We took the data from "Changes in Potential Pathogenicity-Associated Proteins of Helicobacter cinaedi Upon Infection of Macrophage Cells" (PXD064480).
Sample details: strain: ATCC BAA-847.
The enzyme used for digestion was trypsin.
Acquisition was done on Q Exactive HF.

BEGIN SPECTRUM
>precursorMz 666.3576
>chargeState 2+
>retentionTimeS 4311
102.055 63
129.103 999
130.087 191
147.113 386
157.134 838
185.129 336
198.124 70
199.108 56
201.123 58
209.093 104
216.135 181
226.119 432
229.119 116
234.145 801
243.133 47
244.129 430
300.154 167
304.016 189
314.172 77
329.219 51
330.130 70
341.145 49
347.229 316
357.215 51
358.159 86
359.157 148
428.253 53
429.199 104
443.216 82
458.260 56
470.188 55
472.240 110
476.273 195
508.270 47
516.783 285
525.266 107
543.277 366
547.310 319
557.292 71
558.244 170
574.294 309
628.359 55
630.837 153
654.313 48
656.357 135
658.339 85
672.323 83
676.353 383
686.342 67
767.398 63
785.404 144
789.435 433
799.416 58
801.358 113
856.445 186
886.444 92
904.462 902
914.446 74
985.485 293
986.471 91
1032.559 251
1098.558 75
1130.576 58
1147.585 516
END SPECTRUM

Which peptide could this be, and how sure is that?
#1 ALDKDIEAELSK (99%)

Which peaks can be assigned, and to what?
147.113 y1, 234.145 y2, 347.229 y3, 476.273 y4, 547.310 y5, 676.353 y6, 789.435 y7, 904.462 y8, 1032.559 y9, 516.783 y9²⁺, 1147.585 y10, 574.294 y10²⁺, 630.837 y11²⁺, 185.129 b2, 300.154 b3, 428.253 b4, 543.277 b5, 656.357 b6, 785.404 b7, 856.445 b8, 985.485 b9, 1098.558 b10, 129.103 y1-H2O, 130.087 y1-NH3, 216.135 y2-H2O, 329.219 y3-H2O, 458.260 y4-H2O, 658.339 y6-H2O, 886.444 y8-H2O, 508.270 y9-NH3²⁺, 525.266 b5-H2O, 767.398 b7-H2O, 157.134 a2, 201.123 LS internal, 229.119 LD internal, 243.133 IE internal, 244.129 DK internal, 314.172 IEA internal, 330.130 EAE internal, 357.215 LDK internal, 358.159 DIE internal, 359.157 DKD internal, 429.199 DIEA internal, 443.216 IEAE internal, 472.240 LDKD internal, 102.055 imm E